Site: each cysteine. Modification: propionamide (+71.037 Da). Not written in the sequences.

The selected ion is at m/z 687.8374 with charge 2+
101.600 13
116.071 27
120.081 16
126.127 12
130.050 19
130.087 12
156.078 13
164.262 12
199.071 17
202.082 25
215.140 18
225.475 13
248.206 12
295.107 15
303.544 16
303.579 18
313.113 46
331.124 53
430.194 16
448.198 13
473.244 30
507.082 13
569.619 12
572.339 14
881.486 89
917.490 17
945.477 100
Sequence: [Acetyl]-SSNVPADM[Oxidation]INLR
Confidence in the match: highly likely
Precursor mass error: -0.5 ppm
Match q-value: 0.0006
From protein: Ubiquitin-like protein 3 (UBL3, Q2TA46)
Species: Bos taurus
Order not shown by the fragments: S2-N3, P5-R12
Peak identities: 130.050 b1 | 199.071 b2-H2O | 202.082 int SN | 313.113 b3-H2O | 331.124 b3 | 430.194 b4 | 473.244 y8(2+) | 881.486 y8-CH4SO | 945.477 y8

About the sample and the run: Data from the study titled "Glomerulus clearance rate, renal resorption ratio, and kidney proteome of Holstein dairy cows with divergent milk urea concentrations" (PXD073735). Sample from Bos taurus. Conditions of this sample: strain: German Holstein; material: kidney cortex and medulla; medium: total mixed ration, 15% crude protein. Protease: trypsin. Tandem mass spectra were obtained on Q Exactive HF.